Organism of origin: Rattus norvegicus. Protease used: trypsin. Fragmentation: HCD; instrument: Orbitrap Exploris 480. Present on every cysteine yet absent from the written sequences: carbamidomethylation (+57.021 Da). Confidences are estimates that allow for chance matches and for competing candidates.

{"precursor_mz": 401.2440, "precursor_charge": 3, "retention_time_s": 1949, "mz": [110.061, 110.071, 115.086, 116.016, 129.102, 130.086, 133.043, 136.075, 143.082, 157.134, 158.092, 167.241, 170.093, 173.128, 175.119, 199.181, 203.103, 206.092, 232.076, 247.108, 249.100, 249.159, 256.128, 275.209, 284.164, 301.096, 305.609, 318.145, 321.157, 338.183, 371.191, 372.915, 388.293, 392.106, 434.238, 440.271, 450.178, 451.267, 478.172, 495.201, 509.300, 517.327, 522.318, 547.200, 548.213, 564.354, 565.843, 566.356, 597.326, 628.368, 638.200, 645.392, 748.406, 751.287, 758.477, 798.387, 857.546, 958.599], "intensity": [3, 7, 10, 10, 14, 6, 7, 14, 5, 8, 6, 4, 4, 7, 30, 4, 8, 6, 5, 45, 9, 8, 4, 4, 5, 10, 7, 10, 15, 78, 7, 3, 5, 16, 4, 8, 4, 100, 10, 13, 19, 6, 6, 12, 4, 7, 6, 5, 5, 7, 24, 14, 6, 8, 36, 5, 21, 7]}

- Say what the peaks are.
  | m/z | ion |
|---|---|
| 115.09 | a2 |
| 129.10 | y1-H2O |
| 130.09 | y1-NH3 |
| 143.08 | b2 |
| 275.21 | y2 |
| 388.29 | y3 |
| 517.33 | y4 |
| 565.84 | y10 2+ |
| 628.37 | y5-NH3 |
| 645.39 | y5 |
| 758.48 | y6 |
| 857.55 | y7 |
| 958.60 | y8 |

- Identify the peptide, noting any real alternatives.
  AATTVLQELKK
Match confidence: secure, 99%

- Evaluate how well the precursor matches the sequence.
  Calc. m/z 401.2432, error +2.0 ppm.

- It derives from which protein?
  Double-stranded RNA-binding protein Staufen homolog 2 (Stau2, Q68SB1), residues 264 to 274 (shared; other genes: 1).